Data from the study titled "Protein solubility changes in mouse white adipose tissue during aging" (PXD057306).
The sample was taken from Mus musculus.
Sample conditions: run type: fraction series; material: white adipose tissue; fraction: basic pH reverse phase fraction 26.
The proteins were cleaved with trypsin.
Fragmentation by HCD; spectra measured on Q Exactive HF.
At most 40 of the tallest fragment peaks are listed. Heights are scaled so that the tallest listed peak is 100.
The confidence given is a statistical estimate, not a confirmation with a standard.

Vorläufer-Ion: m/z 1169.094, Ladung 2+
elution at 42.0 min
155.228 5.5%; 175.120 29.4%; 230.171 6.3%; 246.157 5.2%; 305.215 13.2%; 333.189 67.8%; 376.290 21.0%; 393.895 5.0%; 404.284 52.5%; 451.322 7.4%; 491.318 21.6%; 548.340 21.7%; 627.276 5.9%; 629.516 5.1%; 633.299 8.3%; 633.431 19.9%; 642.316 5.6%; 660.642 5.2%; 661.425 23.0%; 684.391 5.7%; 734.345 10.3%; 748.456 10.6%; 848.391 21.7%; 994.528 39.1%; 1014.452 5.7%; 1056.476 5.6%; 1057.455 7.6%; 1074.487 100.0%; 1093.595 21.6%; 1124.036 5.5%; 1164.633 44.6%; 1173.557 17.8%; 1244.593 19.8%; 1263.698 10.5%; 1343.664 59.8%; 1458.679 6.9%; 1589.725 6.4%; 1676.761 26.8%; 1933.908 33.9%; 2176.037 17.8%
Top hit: [TMTpro]-VSGISMDVAVPENTGQDSAR (very high, 99%)
Modified residues: a TMTpro tag on the N-terminus | Monoisotopic mass: 2336.1603 Da | Intensity explained: 91% | Bond coverage: 16 of 19 | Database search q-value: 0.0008 | Protein: Basement membrane-specific heparan sulfate proteoglycan core protein (Hspg2, E9PZ16) | Position in protein: 1102-1121 | Protein's organism: Mus musculus | Order taken from the database: P11-E12, G15-D17
Annotated peaks: 175.120 [y1]; 246.157 [y2]; 305.215 [intact tag]; 333.189 [y3]; 376.290 [a1]; 404.284 [b1]; 491.318 [b2]; 548.340 [b3]; 627.276 [internal PENTGQ]; 633.299 [y6]; 633.431 [a4]; 661.425 [b4]; 734.345 [y7]; 748.456 [b5]; 848.391 [y8]; 994.528 [b7]; 1056.476 [y10-H2O]; 1057.455 [y10-NH3]; 1074.487 [y10]; 1093.595 [b8]; 1164.633 [b9]; 1173.557 [y11]; 1244.593 [y12]; 1263.698 [b10]; 1343.664 [y13]; 1458.679 [y14]; 1589.725 [y15]; 1676.761 [y16]; 1933.908 [y19]